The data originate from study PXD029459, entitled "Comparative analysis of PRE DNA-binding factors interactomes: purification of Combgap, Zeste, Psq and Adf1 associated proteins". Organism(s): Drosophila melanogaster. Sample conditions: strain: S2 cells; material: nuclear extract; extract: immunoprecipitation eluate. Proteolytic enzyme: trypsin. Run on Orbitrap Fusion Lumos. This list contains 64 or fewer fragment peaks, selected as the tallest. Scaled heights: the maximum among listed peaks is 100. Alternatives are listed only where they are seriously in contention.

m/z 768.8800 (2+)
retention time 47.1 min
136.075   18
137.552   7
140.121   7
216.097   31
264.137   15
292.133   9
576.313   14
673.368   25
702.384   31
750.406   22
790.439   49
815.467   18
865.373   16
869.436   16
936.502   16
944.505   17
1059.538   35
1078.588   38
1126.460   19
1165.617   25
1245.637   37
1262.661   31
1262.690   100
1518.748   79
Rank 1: QYSVDEIAQQVEK
Confidence: 0.90
PTMs: none
Calculated mass: 1535.7468 Da
Explained intensity: 27%
Taxon: Drosophila melanogaster
Precursor neutral mass: 1535.745 Da
Ions assigned: 1245.637 (y11); 1059.538 (y9); 702.384 (y6); 815.467 (y7); 136.075 (imm(Y)); 944.505 (y8); 264.137 (a2); 292.133 (b2)